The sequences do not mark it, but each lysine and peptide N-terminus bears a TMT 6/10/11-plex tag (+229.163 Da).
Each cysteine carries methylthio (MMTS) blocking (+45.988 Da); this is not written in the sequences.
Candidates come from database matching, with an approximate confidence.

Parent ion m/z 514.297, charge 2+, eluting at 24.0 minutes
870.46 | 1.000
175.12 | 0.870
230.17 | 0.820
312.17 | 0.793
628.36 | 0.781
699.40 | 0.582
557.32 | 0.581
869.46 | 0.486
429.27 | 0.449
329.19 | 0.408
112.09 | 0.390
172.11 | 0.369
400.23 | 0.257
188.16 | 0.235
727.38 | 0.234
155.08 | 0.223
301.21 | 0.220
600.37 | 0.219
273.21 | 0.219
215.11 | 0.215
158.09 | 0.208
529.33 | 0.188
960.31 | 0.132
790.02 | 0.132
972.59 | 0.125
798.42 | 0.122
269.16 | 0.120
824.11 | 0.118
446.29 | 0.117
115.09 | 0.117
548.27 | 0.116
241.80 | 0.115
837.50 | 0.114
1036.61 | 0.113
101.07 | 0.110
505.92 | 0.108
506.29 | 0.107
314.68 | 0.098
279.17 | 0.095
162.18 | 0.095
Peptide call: AQQAAPGR, 99%
PTMs: only the fixed ones; Monoisotopic mass: 1026.5773 Da; Matched intensity: 66%; From protein: HIT domain-containing protein (HINT2, G1U3V0); Residues: 43-50; Neutral mass: 1026.579 Da; Order taken from the database: P6-G7
Assigned peaks: imm Q = 101.07, imm R-NH3 = 112.09, internal PG = 155.08, y1-NH3 = 158.09, y1 = 175.12, y2-NH3 = 215.11, tag ion = 230.17, a1 = 273.21, b1 = 301.21, y3-NH3 = 312.17, y3 = 329.19, y4 = 400.23, b2 = 429.27, a3 = 529.33, b3 = 557.32, a4 = 600.37, b4 = 628.36, b5 = 699.40, y7 = 727.38

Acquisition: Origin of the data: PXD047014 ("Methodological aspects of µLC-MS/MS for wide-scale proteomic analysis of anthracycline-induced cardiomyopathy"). Biological source: Oryctolagus cuniculus. The study tests whether microflow LC-MS/MS can replace nanoflow LC-MS/MS for deep TMT-based proteomics, applied to rabbit left ventricular myocardium from severe daunorubicin-induced cardiomyopathy. Three daunorubicin-treated and three saline control rabbits were TMT-labelled, pooled, and analysed after 1D or 2D (high-pH fractionation) separation. Sample details: strain: New Zealand White; material: left ventricular myocardium; tmt channels: daunorubicin-treated and saline control, 3 animals each. Proteins were cut into peptides with trypsin. The instrument in this experiment was Q Exactive; ions were fragmented by HCD.